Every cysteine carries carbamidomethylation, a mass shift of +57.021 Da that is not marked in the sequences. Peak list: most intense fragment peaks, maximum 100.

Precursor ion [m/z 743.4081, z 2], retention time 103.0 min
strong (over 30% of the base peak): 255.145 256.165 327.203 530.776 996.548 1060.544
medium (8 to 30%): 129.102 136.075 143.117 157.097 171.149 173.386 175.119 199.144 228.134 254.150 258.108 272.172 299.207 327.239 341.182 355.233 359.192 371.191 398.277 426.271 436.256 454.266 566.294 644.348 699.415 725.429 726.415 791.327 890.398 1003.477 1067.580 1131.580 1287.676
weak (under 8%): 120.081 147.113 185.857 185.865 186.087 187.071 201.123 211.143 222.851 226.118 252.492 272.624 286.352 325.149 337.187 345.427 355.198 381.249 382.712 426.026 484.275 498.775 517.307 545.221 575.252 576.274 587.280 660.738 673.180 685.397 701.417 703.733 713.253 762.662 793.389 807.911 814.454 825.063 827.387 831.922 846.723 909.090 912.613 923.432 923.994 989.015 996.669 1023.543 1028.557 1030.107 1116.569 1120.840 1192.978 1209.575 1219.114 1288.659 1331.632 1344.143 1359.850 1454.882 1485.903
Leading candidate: VVGVAPGIM[Oxidation]EATGLR, probability 99%
Mods: oxidation on M9
Monoisotopic mass: 1484.8021 Da
Bond coverage: 7 of 14
Order not shown by the fragments: P6-I8, M9-E10, A11-L14
Annotation: 171.149 a2+; 175.119 y1+; 199.144 b2+; 226.118 int APG; 228.134 int GVA; 256.165 b3+; 327.203 int VGVA; 327.239 a4+; 355.233 b4+; 398.277 a5+; 426.271 b5+; 498.775 y10-CH4SO++; 517.307 y5+; 530.776 y10++; 566.294 y11++; 793.389 y7+; 996.548 y10-CH4SO+; 1060.544 y10+; 1067.580 y11-CH4SO+; 1131.580 y11+; 1287.676 y13+

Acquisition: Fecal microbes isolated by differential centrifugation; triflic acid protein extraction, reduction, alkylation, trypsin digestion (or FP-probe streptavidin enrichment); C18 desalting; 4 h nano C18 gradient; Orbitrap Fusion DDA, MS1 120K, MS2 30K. Sample details: organism: human gut microbiota; material: fecal microbes (stool). Protease for the digest: trypsin. Instrument and fragmentation method: Orbitrap Fusion, HCD.